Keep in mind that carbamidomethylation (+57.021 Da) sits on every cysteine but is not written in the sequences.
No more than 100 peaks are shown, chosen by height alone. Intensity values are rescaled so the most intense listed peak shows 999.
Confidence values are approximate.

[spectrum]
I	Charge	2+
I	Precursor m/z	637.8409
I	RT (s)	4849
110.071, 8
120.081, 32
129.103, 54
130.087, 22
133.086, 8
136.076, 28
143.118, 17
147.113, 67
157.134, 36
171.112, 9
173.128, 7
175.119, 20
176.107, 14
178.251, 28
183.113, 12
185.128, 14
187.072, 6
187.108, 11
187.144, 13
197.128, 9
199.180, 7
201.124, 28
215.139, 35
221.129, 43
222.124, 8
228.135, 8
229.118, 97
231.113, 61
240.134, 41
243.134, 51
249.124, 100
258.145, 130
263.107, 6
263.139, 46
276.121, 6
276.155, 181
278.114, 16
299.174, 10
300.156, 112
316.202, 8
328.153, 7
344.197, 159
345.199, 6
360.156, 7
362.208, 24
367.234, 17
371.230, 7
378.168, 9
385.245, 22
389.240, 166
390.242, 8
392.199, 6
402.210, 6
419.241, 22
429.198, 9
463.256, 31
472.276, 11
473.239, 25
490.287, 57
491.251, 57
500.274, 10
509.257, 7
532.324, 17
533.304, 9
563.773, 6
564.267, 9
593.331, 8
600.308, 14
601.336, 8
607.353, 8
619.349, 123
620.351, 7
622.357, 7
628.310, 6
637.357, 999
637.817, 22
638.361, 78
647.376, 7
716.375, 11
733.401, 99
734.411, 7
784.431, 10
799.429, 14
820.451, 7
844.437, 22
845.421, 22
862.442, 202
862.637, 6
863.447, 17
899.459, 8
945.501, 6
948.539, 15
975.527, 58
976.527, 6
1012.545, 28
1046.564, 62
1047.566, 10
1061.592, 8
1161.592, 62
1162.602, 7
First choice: IDAIENSLRPF
Reliability: confident
Other possibilities: none
PTMs: none
Theoretical neutral mass: 1273.6667 Da
Mass error: +0.5 ppm
Matched intensity: 24%
Measured neutral mass: 1273.667 Da
Specificity: one end was not made by the enzyme
Explained peaks: 120.081: imm(F), 201.124: a2, 229.118: b2, 263.139: y2, 300.156: b3, 402.210: y3-NH3, 419.241: y3, 429.198: int. DAIE, 532.324: y4, 716.375: y6-NH3, 733.401: y6, 734.411: y6 iso1, 844.437: y7-H2O, 845.421: y7-NH3, 862.442: y7, 863.447: y7 iso1, 975.527: y8, 976.527: y8 iso1, 1012.545: b9, 1046.564: y9, 1047.566: y9 iso1, 1161.592: y10, 1162.602: y10 iso1

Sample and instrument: The sample was taken from Moorella thermoacetica ATCC 39073. Recorded for this sample: strain: ATCC 39073. Digestion was done with trypsin. For these measurements the instrument was Orbitrap Fusion Lumos and fragmentation was done by HCD.